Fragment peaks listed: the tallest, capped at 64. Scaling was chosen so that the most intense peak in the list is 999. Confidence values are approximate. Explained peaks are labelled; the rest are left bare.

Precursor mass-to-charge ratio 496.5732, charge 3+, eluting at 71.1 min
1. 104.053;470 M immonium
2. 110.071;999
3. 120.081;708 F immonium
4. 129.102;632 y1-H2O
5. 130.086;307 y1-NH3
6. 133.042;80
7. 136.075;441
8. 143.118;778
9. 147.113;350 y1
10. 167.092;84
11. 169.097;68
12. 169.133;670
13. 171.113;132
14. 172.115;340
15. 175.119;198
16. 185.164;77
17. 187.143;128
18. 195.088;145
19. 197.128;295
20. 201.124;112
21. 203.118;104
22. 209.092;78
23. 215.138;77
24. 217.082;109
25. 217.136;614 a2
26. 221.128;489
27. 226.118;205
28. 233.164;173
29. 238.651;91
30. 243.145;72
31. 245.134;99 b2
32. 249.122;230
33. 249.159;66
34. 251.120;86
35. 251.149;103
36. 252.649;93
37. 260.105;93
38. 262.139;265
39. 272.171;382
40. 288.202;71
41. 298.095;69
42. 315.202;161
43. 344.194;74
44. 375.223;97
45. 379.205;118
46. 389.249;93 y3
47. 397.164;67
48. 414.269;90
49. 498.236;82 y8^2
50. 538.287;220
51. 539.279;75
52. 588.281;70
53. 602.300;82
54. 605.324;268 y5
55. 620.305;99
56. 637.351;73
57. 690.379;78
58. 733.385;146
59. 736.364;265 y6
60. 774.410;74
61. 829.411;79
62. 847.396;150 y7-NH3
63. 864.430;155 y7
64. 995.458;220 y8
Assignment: MLTFMQMSENKK - 0.99
Chemical formula: C63H106N16O19S3
Precursor error: -0.3 ppm
Intensity explained: 33%
Bond coverage: 7 of 11
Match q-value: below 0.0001
Protein: EIF3M (MEDL_783, A0A8S3PUC6)
Residues: 224-235
Taxon: Mytilus edulis
Order not fixed by the main ion series: M1-L2, T3-F4, S8-E9, N10-K11

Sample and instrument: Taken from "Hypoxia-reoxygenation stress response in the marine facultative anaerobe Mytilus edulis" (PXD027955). Species of origin: Mytilus edulis. Experimental condition: material: digestive gland mitochondria; extract: phosphoprotein enrichment; treatment: hypoxia-reoxygenation (10 min anoxia, 15 min reoxygenation). Protease for the digest: trypsin. Measured on Q Exactive.